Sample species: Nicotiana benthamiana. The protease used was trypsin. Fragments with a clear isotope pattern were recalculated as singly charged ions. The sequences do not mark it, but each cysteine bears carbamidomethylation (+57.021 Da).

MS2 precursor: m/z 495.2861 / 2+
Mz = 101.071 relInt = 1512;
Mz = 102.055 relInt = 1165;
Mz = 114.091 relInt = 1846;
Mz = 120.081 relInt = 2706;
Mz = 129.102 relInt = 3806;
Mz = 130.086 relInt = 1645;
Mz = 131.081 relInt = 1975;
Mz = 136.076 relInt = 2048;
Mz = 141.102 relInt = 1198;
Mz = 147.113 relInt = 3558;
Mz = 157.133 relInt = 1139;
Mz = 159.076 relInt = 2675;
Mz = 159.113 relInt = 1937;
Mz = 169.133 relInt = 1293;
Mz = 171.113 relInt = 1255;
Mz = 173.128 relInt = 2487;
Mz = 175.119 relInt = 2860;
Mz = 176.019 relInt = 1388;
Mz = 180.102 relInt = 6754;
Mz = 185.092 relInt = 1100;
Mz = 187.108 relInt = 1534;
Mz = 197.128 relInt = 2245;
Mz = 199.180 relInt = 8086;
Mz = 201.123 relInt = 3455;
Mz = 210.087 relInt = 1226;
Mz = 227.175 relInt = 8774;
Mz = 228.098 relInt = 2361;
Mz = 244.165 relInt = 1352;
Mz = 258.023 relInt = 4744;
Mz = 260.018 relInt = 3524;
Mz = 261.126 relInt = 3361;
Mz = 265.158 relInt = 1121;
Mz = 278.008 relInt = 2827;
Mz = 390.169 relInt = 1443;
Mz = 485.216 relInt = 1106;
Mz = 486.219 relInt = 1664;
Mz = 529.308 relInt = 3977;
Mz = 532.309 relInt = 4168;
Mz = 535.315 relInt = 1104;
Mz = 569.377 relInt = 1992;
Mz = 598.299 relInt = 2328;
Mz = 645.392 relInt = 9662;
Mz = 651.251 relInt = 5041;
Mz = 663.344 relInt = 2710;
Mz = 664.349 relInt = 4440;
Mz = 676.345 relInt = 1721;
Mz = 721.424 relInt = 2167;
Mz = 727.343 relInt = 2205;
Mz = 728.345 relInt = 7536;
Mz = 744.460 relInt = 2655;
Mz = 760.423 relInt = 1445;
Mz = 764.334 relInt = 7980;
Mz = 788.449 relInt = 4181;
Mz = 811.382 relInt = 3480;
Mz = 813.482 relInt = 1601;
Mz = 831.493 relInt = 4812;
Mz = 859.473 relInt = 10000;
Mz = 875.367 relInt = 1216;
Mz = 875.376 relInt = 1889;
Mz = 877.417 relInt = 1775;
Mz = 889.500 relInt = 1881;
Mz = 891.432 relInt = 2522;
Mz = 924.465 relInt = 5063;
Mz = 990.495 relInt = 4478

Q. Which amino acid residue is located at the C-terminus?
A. Lysine (K)

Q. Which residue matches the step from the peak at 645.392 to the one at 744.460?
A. The difference is 99.068, which corresponds to valine (V), residue mass 99.068.

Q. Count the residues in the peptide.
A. Its length is 10 residues.

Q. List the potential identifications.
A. ASSVLSQAVK
Conf.: 99%

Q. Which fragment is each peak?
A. y(1) (147.113), y(5) (532.309), y(6) (645.392), y(7) (744.460), y(8) (831.493), b(2) (159.076), y(1)-H2O (129.102), y(1)-NH3 (130.086), y(8)-H2O (813.482), b(3)-H2O (228.098), a(2) (131.081), Imm-Q (101.071)

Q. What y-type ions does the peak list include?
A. y1, y5, y6, y7 and y8.

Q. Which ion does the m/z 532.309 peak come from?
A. Identity of m/z 532.309: y(5) - the last 5 residues (SQAVK), charge 1+.

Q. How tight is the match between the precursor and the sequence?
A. Calculated m/z 495.2849 implies an error of +2.4 ppm.